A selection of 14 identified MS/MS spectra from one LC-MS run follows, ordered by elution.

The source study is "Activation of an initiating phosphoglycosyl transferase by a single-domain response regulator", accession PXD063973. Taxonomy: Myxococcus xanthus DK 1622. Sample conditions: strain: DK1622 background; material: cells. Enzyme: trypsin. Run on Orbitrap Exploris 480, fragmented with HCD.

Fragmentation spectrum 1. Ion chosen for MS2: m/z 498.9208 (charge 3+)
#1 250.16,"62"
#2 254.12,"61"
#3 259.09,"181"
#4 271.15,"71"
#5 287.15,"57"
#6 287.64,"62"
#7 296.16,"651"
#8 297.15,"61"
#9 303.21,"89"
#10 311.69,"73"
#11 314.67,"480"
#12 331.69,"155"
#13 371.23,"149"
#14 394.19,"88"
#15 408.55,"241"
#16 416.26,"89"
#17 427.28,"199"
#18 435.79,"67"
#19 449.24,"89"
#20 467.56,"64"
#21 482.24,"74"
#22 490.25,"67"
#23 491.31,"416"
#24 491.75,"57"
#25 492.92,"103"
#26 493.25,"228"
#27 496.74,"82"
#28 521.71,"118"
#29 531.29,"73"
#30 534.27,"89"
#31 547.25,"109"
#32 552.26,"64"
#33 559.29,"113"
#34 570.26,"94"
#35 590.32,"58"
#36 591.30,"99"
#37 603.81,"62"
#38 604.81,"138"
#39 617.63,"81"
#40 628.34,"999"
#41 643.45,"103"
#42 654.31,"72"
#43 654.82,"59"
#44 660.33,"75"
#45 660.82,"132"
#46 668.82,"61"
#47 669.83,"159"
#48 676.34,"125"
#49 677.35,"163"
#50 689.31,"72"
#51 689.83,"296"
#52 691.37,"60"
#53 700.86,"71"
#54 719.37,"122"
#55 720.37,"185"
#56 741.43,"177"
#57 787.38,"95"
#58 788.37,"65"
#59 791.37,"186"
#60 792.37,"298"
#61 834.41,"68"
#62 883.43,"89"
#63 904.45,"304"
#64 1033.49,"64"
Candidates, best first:
#1 VGDRYVVDEMRR - secure
Identified fragments: 287.15 -> y4-H2O^2; 287.64 -> y4-NH3^2; 296.16 -> y4^2; 408.55 -> y9^3; 492.92 -> precursor-H2O^3; 493.25 -> precursor-NH3^3; 534.27 -> y8^2; 591.30 -> b5; 603.81 -> y9-NH3^2; 660.82 -> b11^2; 669.83 -> y10^2; 689.31 -> y5-NH3; 689.83 -> y11-NH3^2; 787.38 -> y6-H2O; 788.37 -> y6-NH3; 904.45 -> b8; 1033.49 -> b9

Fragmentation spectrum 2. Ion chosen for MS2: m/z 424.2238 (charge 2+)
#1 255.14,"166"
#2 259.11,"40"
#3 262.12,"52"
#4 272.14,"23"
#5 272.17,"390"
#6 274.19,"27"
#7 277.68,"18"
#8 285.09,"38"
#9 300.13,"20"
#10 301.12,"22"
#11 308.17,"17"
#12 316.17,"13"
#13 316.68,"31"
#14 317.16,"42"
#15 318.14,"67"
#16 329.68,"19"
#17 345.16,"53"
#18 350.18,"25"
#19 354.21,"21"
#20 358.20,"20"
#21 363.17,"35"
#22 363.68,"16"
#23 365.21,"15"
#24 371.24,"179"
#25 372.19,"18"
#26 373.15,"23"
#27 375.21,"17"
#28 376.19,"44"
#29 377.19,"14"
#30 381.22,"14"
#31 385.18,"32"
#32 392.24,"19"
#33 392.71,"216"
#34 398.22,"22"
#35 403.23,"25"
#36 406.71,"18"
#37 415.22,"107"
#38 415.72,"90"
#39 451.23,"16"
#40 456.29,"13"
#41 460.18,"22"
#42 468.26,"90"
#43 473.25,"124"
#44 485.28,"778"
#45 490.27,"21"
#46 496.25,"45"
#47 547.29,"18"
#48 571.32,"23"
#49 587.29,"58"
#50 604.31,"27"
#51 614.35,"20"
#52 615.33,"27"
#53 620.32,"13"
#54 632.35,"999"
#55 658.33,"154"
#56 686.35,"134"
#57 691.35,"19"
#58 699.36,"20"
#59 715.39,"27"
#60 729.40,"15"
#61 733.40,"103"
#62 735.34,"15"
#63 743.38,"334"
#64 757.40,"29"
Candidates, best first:
#1 NTFNVPR - secure
Identified fragments: 255.14 -> y2-NH3; 262.12 -> int(FN); 272.17 -> y2; 308.17 -> y5-NH3^2; 316.68 -> y5^2; 345.16 -> b3-H2O; 354.21 -> y3-NH3; 358.20 -> y6-H2O^2; 363.17 -> b3; 371.24 -> y3; 415.22 -> precursor-H2O^2; 460.18 -> b4-NH3; 468.26 -> y4-NH3; 485.28 -> y4; 615.33 -> y5-NH3; 632.35 -> y5; 715.39 -> y6-H2O; 733.40 -> y6

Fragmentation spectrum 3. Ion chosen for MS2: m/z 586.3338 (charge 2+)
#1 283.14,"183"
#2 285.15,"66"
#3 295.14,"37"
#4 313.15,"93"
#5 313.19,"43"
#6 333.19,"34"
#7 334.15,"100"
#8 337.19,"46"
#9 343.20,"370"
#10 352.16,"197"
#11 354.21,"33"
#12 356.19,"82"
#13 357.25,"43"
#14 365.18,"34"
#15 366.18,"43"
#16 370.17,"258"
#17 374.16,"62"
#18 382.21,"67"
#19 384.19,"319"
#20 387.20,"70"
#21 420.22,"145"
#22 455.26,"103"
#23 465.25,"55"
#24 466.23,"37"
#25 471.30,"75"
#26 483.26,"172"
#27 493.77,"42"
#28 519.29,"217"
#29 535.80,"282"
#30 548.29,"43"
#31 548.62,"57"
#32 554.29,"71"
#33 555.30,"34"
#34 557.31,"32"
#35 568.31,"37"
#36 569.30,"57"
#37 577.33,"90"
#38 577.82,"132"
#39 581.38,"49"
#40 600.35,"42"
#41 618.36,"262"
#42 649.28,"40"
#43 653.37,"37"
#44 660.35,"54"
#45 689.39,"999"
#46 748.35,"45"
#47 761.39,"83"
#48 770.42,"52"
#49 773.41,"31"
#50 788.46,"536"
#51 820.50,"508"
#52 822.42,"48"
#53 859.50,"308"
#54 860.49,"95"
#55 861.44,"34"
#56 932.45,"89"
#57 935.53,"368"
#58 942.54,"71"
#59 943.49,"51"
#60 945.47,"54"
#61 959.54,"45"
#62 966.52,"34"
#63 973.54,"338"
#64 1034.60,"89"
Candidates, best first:
#1 HVDPAAPVPLR - probable
Identified fragments: 334.15 -> b3-H2O; 352.16 -> b3; 577.33 -> precursor-H2O^2; 577.82 -> precursor-NH3^2; 581.38 -> y5; 820.50 -> y8; 935.53 -> y9; 1034.60 -> y10

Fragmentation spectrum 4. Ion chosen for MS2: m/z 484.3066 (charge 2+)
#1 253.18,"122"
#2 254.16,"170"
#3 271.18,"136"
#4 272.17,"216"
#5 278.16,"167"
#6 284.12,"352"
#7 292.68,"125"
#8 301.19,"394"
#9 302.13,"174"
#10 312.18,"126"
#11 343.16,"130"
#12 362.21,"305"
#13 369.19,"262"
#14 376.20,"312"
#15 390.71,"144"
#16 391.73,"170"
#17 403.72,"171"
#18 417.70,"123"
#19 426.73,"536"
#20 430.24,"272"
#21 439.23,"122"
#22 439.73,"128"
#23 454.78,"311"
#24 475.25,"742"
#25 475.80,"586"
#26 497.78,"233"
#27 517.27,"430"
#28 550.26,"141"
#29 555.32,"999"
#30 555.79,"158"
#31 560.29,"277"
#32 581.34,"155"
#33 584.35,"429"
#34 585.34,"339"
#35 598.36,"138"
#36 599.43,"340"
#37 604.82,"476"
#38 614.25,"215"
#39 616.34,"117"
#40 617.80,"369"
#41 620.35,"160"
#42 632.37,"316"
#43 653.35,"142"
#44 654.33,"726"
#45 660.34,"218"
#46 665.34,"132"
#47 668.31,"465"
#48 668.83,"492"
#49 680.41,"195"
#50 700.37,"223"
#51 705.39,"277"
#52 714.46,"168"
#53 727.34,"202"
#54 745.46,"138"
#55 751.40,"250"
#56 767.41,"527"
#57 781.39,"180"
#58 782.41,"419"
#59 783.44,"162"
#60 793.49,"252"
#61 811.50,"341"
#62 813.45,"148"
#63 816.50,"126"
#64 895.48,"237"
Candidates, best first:
#1 RPDLVVLR - probable
Identified fragments: 254.16 -> b2; 271.18 -> y2-NH3; 369.19 -> b3; 475.80 -> precursor-NH3^2; 581.34 -> b5; 599.43 -> y5; 680.41 -> b6; 714.46 -> y6; 793.49 -> b7; 811.50 -> y7
Probable co-eluting peptide: IEVDVQLHSPSAR (3+, m/z 484.26): 430.24 -> y4; 654.33 -> y6; 767.41 -> y7; 895.48 -> y8

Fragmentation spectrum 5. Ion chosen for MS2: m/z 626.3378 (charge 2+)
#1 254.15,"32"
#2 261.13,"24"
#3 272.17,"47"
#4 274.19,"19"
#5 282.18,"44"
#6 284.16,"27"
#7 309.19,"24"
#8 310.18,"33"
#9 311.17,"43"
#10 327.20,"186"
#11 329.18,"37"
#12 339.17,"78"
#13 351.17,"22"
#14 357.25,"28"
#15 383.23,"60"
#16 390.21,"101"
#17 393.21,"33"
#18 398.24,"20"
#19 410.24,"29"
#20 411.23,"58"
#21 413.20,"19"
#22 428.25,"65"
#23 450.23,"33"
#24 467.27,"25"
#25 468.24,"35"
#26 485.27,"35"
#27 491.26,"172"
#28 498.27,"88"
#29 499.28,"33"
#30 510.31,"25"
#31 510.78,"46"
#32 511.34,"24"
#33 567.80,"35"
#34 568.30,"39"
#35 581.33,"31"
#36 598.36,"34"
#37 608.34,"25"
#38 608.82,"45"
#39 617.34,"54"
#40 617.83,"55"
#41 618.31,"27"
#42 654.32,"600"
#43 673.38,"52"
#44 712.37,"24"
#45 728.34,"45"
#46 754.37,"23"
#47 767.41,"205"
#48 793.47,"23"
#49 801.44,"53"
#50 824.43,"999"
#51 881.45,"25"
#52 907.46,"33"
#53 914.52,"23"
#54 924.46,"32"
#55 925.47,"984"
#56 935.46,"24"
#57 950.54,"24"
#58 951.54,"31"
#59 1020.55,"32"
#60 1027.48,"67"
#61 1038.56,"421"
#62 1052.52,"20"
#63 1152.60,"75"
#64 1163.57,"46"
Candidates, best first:
#1 VNLTGIYTGGTR - secure
Identified fragments: 309.19 -> b3-H2O; 310.18 -> b3-NH3; 311.17 -> int(NLT-H2O); 327.20 -> b3; 329.18 -> int(NLT); 390.21 -> y4; 410.24 -> b4-H2O; 411.23 -> b4-NH3; 428.25 -> b4; 468.24 -> b5-NH3; 485.27 -> b5; 491.26 -> y5; 510.78 -> y10-H2O^2; 567.80 -> y11-H2O^2; 568.30 -> y11-H2O^2 M+1; 581.33 -> b6-NH3; 598.36 -> b6; 617.34 -> precursor-H2O^2; 617.83 -> precursor-NH3^2; 654.32 -> y6; 767.41 -> y7; 824.43 -> y8; 907.46 -> y9-H2O; 925.47 -> y9; 1020.55 -> y10-H2O; 1038.56 -> y10; 1152.60 -> y11
Probable co-eluting peptide: YAEHAGVPVQIVDPEPR (3+, m/z 626.32): 498.27 -> y4; 712.37 -> y6; 728.34 -> b7; 924.46 -> b9; 1052.52 -> b10

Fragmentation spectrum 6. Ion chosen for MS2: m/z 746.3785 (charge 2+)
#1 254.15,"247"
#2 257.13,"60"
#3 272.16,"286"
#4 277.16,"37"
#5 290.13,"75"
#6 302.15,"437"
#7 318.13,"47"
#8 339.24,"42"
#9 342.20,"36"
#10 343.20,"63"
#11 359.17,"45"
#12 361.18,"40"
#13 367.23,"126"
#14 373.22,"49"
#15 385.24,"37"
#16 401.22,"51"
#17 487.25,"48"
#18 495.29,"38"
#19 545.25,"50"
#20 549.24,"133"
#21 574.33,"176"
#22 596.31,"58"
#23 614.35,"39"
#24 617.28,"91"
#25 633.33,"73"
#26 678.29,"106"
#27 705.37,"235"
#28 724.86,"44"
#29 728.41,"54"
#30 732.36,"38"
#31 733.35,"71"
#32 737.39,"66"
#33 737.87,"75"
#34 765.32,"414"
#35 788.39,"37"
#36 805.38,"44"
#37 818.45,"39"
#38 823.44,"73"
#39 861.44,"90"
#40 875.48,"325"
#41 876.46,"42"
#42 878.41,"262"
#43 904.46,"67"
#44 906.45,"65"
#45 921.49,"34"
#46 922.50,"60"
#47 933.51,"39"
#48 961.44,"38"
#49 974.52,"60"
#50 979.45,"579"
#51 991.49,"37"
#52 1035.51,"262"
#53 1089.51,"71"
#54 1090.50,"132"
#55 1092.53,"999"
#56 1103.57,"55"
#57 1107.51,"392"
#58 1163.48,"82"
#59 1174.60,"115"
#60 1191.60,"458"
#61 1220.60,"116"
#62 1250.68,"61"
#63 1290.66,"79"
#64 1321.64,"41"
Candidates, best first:
#1 GLTLQTLSEGMDAR - secure
Identified fragments: 254.15 -> b3-H2O; 272.16 -> b3; 343.20 -> int(TLQ); 361.18 -> y3; 367.23 -> b4-H2O; 385.24 -> b4; 495.29 -> b5-H2O; 545.25 -> y10-H2O^2; 549.24 -> y5; 614.35 -> b6; 678.29 -> y6; 765.32 -> y7; 878.41 -> y8; 961.44 -> y9-H2O; 979.45 -> y9; 1089.51 -> y10-H2O; 1107.51 -> y10; 1220.60 -> y11; 1321.64 -> y12

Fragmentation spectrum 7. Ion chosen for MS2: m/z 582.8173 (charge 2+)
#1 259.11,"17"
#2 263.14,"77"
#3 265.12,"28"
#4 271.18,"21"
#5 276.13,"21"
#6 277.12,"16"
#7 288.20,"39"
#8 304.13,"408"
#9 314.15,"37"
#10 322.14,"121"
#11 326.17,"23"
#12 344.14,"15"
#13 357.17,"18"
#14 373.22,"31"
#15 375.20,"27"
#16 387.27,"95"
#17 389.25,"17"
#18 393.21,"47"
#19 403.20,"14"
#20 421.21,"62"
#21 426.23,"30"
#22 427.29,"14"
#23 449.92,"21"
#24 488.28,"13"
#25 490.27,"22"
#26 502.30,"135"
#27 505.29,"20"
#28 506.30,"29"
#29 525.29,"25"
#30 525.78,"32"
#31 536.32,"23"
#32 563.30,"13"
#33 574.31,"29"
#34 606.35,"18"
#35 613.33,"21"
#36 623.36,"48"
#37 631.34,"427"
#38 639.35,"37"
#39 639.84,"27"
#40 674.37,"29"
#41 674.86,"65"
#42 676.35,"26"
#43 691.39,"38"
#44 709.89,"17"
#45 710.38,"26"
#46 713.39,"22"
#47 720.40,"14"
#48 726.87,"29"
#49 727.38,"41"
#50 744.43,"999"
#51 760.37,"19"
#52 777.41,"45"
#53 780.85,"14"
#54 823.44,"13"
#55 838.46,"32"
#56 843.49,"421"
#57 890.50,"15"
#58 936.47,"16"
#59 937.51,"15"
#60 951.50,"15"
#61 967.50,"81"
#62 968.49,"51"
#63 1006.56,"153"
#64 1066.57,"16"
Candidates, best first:
#1 GTYVLEDVLR - secure
Identified fragments: 263.14 -> int(YV); 265.12 -> int(TY); 271.18 -> y2-NH3; 288.20 -> y2; 304.13 -> b3-H2O; 322.14 -> b3; 344.14 -> int(EDV); 387.27 -> y3; 393.21 -> a4; 403.20 -> b4-H2O; 421.21 -> b4; 502.30 -> y4; 613.33 -> y5-H2O; 631.34 -> y5; 744.43 -> y6; 843.49 -> y7; 1006.56 -> y8

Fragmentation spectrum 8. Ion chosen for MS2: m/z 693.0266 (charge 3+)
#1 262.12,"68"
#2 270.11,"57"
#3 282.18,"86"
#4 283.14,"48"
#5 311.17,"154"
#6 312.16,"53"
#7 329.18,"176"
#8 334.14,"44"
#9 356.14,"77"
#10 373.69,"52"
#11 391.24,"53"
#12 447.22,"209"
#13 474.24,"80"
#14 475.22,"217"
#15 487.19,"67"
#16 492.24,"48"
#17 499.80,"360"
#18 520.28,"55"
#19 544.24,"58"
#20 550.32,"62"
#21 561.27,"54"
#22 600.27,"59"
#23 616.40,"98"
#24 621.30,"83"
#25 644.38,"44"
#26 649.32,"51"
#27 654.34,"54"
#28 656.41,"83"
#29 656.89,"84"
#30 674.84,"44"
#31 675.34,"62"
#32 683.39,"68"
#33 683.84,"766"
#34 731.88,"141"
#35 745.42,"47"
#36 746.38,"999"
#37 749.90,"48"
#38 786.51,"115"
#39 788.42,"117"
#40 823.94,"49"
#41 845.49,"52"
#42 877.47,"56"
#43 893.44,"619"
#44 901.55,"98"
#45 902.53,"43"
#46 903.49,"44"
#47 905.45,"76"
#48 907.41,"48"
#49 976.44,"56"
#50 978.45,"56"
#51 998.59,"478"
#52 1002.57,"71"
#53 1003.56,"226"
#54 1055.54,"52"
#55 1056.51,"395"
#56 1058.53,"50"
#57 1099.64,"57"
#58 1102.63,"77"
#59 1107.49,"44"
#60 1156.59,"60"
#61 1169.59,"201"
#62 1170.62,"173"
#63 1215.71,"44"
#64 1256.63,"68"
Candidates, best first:
#1 GEFNIGM(ox)AAATPDGLTVAVVK - probable
Identified fragments: 270.11 -> int(PDG); 334.14 -> b3; 499.80 -> y10^2; 544.24 -> b5-NH3; 550.32 -> y11^2; 561.27 -> b5; 600.27 -> b6-H2O; 616.40 -> y6; 656.89 -> y14^2; 749.90 -> y16-H2O^2; 786.51 -> y8; 901.55 -> y9; 907.41 -> b9; 978.45 -> b10; 998.59 -> y10; 1099.64 -> y11
Probable co-eluting peptide: QSLYFPEEMLK (2+, m/z 692.84): 329.18 -> b3; 391.24 -> y3; 492.24 -> b4; 520.28 -> y4; 746.38 -> y6; 893.44 -> y7; 1056.51 -> y8; 1169.59 -> y9; 1256.63 -> y10

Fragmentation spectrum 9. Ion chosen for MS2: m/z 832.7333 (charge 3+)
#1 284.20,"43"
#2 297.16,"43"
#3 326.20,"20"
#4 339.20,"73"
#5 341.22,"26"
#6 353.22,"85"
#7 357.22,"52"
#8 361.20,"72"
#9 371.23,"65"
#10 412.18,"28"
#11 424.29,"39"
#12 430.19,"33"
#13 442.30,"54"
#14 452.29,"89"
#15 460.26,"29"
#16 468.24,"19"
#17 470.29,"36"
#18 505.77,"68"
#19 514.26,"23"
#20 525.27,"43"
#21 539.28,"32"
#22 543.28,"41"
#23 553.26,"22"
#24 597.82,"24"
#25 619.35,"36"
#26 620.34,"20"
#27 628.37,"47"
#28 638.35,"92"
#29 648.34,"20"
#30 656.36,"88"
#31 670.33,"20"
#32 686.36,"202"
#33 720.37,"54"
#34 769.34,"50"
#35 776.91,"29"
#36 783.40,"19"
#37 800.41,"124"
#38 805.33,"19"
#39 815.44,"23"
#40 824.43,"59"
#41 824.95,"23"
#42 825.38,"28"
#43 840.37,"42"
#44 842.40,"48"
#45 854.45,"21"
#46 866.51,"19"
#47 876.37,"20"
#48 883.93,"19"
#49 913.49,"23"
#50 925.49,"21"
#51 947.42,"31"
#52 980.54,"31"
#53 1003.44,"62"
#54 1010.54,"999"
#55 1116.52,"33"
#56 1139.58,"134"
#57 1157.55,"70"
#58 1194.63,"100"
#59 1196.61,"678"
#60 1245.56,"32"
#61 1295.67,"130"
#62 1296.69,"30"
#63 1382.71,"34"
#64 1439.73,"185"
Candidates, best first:
#1 EVNTGNNLPAQIELYATDGDAYK - probable
Identified fragments: 412.18 -> y8-NH3^2; 553.26 -> y5; 769.34 -> y7; 825.38 -> b8-NH3; 840.37 -> y8; 842.40 -> b8; 1003.44 -> y9; 1116.52 -> y10; 1245.56 -> y11
Probable co-eluting peptide: LLGSVGEPINPEVWR (2+, m/z 833.45): 284.20 -> b3; 361.20 -> y2; 371.23 -> b4; 656.36 -> b7; 686.36 -> y5; 800.41 -> y6; 913.49 -> y7; 980.54 -> b10; 1010.54 -> y8; 1139.58 -> y9; 1196.61 -> y10; 1295.67 -> y11; 1382.71 -> y12; 1439.73 -> y13

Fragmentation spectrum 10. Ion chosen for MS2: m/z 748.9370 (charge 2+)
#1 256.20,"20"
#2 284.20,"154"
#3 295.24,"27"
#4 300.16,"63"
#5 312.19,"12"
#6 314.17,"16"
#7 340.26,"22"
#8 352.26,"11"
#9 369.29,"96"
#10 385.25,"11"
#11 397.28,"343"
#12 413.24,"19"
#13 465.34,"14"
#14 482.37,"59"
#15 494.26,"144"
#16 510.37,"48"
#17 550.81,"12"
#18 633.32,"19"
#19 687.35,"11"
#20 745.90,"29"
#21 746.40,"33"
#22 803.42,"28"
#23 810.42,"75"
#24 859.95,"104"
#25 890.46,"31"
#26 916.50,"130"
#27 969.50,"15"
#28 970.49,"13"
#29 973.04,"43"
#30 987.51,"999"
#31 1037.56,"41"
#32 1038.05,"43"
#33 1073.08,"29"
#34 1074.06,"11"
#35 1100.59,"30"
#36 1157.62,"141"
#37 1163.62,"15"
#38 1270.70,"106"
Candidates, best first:
#1 IIIGIPSGITEVER - secure
Identified fragments: 284.20 -> int(IIG); 340.26 -> b3; 369.29 -> a4; 397.28 -> b4; 482.37 -> a5; 494.26 -> y9^2; 510.37 -> b5; 550.81 -> y10^2; 633.32 -> y5; 746.40 -> y6; 803.42 -> y7; 890.46 -> y8; 969.50 -> y9-H2O; 970.49 -> y9-NH3; 987.51 -> y9; 1100.59 -> y10; 1157.62 -> y11; 1270.70 -> y12

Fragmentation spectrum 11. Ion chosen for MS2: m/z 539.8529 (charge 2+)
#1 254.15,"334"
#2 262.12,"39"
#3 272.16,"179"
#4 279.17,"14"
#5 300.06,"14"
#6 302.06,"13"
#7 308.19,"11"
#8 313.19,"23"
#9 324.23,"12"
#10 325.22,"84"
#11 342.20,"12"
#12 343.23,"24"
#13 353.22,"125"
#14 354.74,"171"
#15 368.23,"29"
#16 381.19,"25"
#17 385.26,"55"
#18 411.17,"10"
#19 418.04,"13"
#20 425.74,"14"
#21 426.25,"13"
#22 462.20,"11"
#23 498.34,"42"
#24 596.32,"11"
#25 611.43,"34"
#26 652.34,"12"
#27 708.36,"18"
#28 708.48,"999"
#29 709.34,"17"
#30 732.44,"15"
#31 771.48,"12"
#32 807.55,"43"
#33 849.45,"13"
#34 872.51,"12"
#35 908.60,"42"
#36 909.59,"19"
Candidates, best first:
#1 GLTVPLLPLR - secure
Identified fragments: 254.15 -> b3-H2O; 272.16 -> b3; 324.23 -> int(PLL); 353.22 -> b4-H2O; 354.74 -> y6^2; 368.23 -> y3-NH3; 385.26 -> y3; 498.34 -> y4; 611.43 -> y5; 708.48 -> y6; 807.55 -> y7; 908.60 -> y8

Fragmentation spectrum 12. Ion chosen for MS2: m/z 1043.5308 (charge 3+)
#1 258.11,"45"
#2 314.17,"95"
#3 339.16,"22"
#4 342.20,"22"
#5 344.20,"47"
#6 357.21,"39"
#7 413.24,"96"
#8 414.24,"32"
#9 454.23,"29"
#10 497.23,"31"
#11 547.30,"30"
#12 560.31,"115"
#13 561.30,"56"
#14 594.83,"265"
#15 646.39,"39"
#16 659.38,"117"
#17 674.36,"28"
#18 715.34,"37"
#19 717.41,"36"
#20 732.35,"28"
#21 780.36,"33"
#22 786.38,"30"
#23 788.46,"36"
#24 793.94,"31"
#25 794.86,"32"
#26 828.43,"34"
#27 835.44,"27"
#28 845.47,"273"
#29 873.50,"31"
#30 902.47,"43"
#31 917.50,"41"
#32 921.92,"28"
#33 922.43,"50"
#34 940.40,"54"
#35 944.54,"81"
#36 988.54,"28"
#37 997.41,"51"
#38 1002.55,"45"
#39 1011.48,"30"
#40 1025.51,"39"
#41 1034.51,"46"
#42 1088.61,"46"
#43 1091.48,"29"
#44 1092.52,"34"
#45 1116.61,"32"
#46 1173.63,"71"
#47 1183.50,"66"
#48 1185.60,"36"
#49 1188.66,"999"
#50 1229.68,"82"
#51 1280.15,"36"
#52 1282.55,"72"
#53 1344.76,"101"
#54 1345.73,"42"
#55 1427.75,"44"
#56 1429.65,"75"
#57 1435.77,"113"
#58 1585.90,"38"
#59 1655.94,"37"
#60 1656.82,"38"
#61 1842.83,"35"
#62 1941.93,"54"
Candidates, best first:
#1 AELVFVGEGPGENEDLQGVPFVGAAGDLLTK - probable
Identified fragments: 314.17 -> b3; 342.20 -> int(ELV); 344.20 -> int(VPF); 413.24 -> b4; 414.24 -> y9-H2O^2; 560.31 -> b5; 594.83 -> y12^2; 646.39 -> y6; 659.38 -> b6; 717.41 -> y7; 788.46 -> y8; 845.47 -> y9; 902.47 -> b9; 944.54 -> y10; 1185.60 -> b12; 1188.66 -> y12; 1344.76 -> y14; 1585.90 -> y16

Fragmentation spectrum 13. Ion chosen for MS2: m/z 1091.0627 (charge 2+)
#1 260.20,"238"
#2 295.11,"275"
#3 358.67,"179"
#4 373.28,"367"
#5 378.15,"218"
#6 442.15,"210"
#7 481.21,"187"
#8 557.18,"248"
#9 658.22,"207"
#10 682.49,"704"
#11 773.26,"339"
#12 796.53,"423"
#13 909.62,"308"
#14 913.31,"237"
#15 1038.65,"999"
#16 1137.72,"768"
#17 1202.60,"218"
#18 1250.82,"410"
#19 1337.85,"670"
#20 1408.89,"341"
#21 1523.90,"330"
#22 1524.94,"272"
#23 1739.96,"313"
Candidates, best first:
#1 M(ox)FM(ox)DTDASLVEINPLVILK - secure
Identified fragments: 260.20 -> y2; 295.11 -> b2; 373.28 -> y3; 378.15 -> b3-CH4SO; 442.15 -> b3; 557.18 -> b4; 658.22 -> b5; 682.49 -> y6; 773.26 -> b6; 796.53 -> y7; 909.62 -> y8; 913.31 -> b8-H2O; 1038.65 -> y9; 1137.72 -> y10; 1250.82 -> y11; 1337.85 -> y12; 1408.89 -> y13; 1523.90 -> y14; 1739.96 -> y16

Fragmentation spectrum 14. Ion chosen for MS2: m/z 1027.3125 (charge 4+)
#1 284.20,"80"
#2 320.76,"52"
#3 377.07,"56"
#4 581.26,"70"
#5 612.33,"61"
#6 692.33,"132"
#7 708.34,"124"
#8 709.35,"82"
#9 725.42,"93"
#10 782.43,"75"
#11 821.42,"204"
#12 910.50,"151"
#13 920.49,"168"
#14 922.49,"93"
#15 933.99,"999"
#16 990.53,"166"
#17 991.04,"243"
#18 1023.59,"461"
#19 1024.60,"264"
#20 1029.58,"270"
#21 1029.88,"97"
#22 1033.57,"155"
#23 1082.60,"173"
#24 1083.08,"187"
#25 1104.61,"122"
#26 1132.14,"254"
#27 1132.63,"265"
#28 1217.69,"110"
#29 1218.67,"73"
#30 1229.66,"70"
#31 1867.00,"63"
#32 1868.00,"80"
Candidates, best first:
#1 AAVQELLGQLPPGNVDQIVIALPGPALTTHSLSLPFSDAR - probable
Identified fragments: 284.20 -> int(LLG); 612.33 -> b6; 692.33 -> y6; 725.42 -> b7; 782.43 -> b8; 910.50 -> b9; 933.99 -> y18^2; 990.53 -> y19^2; 991.04 -> y19^2 M+1; 1023.59 -> b10; 1082.60 -> y21^2; 1132.14 -> y22^2; 1217.69 -> b12; 1867.00 -> y18; 1868.00 -> y18 M+1